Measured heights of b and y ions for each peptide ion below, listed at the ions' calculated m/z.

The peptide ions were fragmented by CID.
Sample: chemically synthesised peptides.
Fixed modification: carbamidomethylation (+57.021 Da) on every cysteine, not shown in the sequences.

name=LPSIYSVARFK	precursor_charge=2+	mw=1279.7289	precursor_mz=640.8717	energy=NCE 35
# mz  Relative intensity  Annotation
211.144  4  b2
294.181  4  y2
298.176  10  b3
411.260  6  b4
435.745  5  y7²⁺
450.282  7  y3
492.287  6  y8²⁺
494.285  6  b9²⁺
521.319  17  y4
535.803  23  y9²⁺
567.819  5  b10²⁺
574.324  6  b5
584.330  100  y10²⁺
620.388  12  y5
661.356  2  b6
707.420  38  y6
760.424  2  b7
831.461  2  b8
870.483  63  y7
983.567  11  y8
987.562  11  b9
1070.599  23  y9
1134.631  6  b10
1167.652  2  y10
$$$$

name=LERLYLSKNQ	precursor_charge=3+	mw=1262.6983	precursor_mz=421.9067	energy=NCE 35
# mz  Relative intensity  Annotation
147.076  3  y1
200.121  1  b3²⁺
238.627  7  y4²⁺
243.134  5  b2
256.663  2  b4²⁺
261.119  5  y2
295.169  31  y5²⁺
338.195  26  b5²⁺
376.701  4  y6²⁺
389.214  14  y3
394.737  33  b6²⁺
399.235  12  b3
433.243  2  y7²⁺
438.253  4  b7²⁺
476.246  100  y4
502.300  14  b8²⁺
511.293  41  y8²⁺
512.319  25  b4
559.322  18  b9²⁺
575.814  32  y9²⁺
589.330  41  y5
675.382  39  b5
752.394  2  y6
788.466  4  b6
$$$$

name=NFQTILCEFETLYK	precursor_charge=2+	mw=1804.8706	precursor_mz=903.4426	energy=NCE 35
# mz  Relative intensity  Annotation
310.176  6  y2
390.177  10  b3
491.225  12  b4
524.308  28  y4
601.792  1  y9²⁺
604.309  9  b5
653.350  4  y5
658.334  7  y10²⁺
708.858  4  y11²⁺
717.393  22  b6
772.887  29  y12²⁺
800.419  22  y6
846.421  15  y13²⁺
877.424  32  b7
929.461  19  y7
1089.492  63  y8
1153.535  6  b9
1202.576  100  y9
1282.577  18  b10
1315.660  18  y10
1383.625  3  b11
1416.708  16  y11
1496.709  1  b12
1544.766  4  y12
1659.772  10  b13
$$$$

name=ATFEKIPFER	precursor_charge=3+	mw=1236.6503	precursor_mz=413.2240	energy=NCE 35
# mz  Relative intensity  Annotation
173.092  13  b2
175.119  1  y1
274.645  32  y4²⁺
304.162  1  y2
345.695  6  b6²⁺
394.221  2  b7²⁺
395.235  6  y6²⁺
451.230  4  y3
459.756  9  y7²⁺
533.290  100  y8²⁺
548.283  14  y4
577.298  3  b5
583.814  3  y9²⁺
690.382  7  b6
$$$$

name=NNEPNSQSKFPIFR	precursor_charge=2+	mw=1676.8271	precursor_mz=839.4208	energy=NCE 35
# mz  Relative intensity  Annotation
322.187  3  y2
358.136  7  b3
435.271  2  y3
532.324  62  y4
555.309  3  y9²⁺
569.231  5  b5
612.330  4  y10²⁺
622.289  2  b11²⁺
656.263  2  b6
660.857  100  y11²⁺
678.831  2  b12²⁺
679.393  38  y5
725.378  10  y12²⁺
752.365  1  b13²⁺
782.399  14  y13²⁺
784.322  4  b7
807.488  28  y6
871.354  1  b8
894.520  20  y7
999.449  5  b9
1022.578  6  y8
1109.610  8  y9
1146.517  17  b10
1223.653  3  y10
1320.706  34  y11
1356.654  3  b12
1449.749  2  y12
1503.723  4  b13
$$$$

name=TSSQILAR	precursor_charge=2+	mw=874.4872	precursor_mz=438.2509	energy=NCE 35
# mz  Relative intensity  Annotation
175.119  13  y1
189.087  33  b2
246.156  33  y2
276.119  2  b3
344.211  30  y6²⁺
359.240  57  y3
387.727  5  y7²⁺
404.178  11  b4
472.324  46  y4
517.262  19  b5
600.383  22  y5
630.346  16  b6
687.415  100  y6
701.383  6  b7
774.447  5  y7
$$$$

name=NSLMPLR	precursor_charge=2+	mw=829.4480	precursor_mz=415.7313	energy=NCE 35
# mz  Relative intensity  Annotation
175.119  2  y1
202.082  30  b2
258.652  1  y4²⁺
288.203  2  y2
315.166  61  b3
358.710  7  y6²⁺
385.256  67  y3
446.207  30  b4
516.296  100  y4
629.380  69  y5
656.344  1  b6
716.412  2  y6
$$$$

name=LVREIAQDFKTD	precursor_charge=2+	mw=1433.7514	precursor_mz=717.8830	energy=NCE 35
# mz  Relative intensity  Annotation
235.092  3  y2
363.187  8  y3
369.261  3  b3
377.174  4  y6²⁺
463.259  4  b8²⁺
498.303  4  b4
510.256  26  y4
536.793  3  b9²⁺
600.840  10  b10²⁺
611.388  19  b5
625.283  8  y5
651.364  93  b11²⁺
661.341  2  y11²⁺
682.425  18  b6
753.341  2  y6
810.483  27  b7
824.378  7  y7
925.510  100  b8
937.463  2  y8
1066.505  2  y9
1072.579  79  b9
1200.674  19  b10
1222.606  1  y10
$$$$

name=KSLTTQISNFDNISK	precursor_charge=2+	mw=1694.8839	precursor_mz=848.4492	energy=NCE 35
# mz  Relative intensity  Annotation
329.218  5  b3
347.229  5  y3
386.732  3  b7²⁺
430.266  6  b4
461.272  34  y4
462.725  5  y8²⁺
487.269  6  b9²⁺
519.267  1  y9²⁺
531.314  7  b5
560.803  6  b10²⁺
576.299  17  y5
618.317  10  b11²⁺
633.820  7  y11²⁺
659.372  21  b6
675.338  12  b12²⁺
684.344  8  y12²⁺
723.367  25  y6
731.880  13  b13²⁺
740.886  8  y13²⁺
772.456  42  b7
775.396  9  b14²⁺
784.402  25  y14²⁺
837.410  18  y7
859.488  5  b8
924.442  100  y8
973.531  9  b9
1037.526  65  y9
1120.600  9  b10
1165.585  26  y10
1235.627  52  b11
1266.632  34  y11
1349.670  17  b12
1367.680  18  y12
1462.754  37  b13
1480.764  11  y13
1549.786  12  b14
1567.796  19  y14
$$$$

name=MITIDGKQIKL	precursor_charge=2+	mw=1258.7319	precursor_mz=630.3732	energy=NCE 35
# mz  Relative intensity  Annotation
245.132  19  b2
260.197  19  y2
346.180  25  b3
373.281  6  y3
401.245  6  y7²⁺
457.787  6  y8²⁺
459.264  12  b4
500.778  12  b9²⁺
501.340  19  y4
508.311  62  y9²⁺
564.826  38  b10²⁺
574.291  100  b5
686.456  44  y6
759.407  19  b7
801.483  50  y7
887.466  19  b8
914.567  31  y8
1000.550  88  b9
1015.615  62  y9
$$$$

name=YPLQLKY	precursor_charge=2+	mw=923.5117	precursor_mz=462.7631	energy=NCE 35
# mz  Relative intensity  Annotation
182.081  74  y1
261.123  17  b2
310.176  25  y2
332.705  10  y5²⁺
372.226  24  b6²⁺
374.207  8  b3
381.231  100  y6²⁺
423.260  24  y3
502.266  12  b4
551.319  16  y4
615.350  47  b5
664.403  57  y5
743.445  88  b6
761.456  48  y6
$$$$